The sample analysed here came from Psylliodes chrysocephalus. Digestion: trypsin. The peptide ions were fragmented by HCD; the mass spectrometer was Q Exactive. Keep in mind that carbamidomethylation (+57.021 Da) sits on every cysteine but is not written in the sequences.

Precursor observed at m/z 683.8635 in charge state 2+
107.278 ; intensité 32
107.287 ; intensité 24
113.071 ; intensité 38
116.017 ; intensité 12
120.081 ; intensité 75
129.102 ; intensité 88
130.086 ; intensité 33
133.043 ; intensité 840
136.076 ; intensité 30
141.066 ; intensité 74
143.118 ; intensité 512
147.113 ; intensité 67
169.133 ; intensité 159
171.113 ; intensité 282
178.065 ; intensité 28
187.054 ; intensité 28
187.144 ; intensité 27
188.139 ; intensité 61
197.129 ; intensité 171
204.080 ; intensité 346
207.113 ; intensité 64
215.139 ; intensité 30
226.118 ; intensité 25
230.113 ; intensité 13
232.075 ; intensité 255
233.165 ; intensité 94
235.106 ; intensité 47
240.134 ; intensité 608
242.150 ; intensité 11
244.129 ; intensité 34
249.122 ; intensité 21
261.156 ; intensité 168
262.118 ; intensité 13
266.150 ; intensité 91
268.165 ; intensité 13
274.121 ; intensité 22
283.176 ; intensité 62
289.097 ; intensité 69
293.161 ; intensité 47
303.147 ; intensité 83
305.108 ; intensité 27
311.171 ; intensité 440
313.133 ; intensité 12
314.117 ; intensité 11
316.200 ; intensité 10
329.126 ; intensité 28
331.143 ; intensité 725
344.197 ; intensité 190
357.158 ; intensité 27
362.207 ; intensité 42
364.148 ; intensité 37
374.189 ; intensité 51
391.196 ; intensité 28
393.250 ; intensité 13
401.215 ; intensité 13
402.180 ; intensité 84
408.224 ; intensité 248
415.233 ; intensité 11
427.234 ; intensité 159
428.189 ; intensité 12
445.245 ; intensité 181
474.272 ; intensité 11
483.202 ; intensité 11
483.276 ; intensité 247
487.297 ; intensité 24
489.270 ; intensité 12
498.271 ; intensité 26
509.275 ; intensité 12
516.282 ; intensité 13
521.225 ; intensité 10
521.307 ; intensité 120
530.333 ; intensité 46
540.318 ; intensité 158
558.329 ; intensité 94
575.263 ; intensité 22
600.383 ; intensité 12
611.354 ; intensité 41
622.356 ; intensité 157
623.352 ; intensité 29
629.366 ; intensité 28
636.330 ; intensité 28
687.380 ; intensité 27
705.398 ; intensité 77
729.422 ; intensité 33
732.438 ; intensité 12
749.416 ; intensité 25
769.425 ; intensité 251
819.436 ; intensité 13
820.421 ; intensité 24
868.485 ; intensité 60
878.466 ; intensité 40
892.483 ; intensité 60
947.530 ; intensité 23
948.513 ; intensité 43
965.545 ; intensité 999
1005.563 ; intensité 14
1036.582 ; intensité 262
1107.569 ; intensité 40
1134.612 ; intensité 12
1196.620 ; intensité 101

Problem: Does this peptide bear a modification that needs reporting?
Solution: No modifications to list.

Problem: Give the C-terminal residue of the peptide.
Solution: Lysine, symbol K.

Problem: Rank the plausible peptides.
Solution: GLCAPVFTIFNK
Probability correct: 99%
Competing matches: n/a

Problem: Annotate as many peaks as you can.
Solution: 120.081 immonium F | 129.102 y1-H2O | 130.086 y1-NH3 | 133.043 immonium C(cam) | 143.118 a2 | 147.113 y1 | 169.133 int PV-CO | 171.113 b2 | 187.144 int TI-CO | 197.129 int PV | 204.080 int CA-CO | 215.139 int TI | 232.075 int CA | 244.129 y2-NH3 | 249.122 int FT | 261.156 y2 | 262.118 int FN | 268.165 int APV | 274.121 int LC | 303.147 a3 | 313.133 b3-H2O | 329.126 int CAP | 331.143 b3 | 344.197 int PVF | 374.189 a4 | 391.196 y3-NH3 | 402.180 b4 | 408.224 y3 | 415.233 int APVF | 445.245 int PVFT | 474.272 y8-H2O^2 | 483.276 y8^2 | 509.275 int FTIF | 521.307 y4 | 558.329 int PVFTI | 622.356 y5 | 705.398 int PVFTIF | 769.425 y6 | 868.485 y7 | 947.530 y8-H2O | 948.513 y8-NH3 | 965.545 y8 | 1036.582 y9 | 1196.620 y10
Looks chimeric with: FLTQEIFDNLK, 2+, precursor 684.36. Ions: 362.207 b3 | 489.270 y4 | 749.416 y6 | 878.466 y7 | 1107.569 y9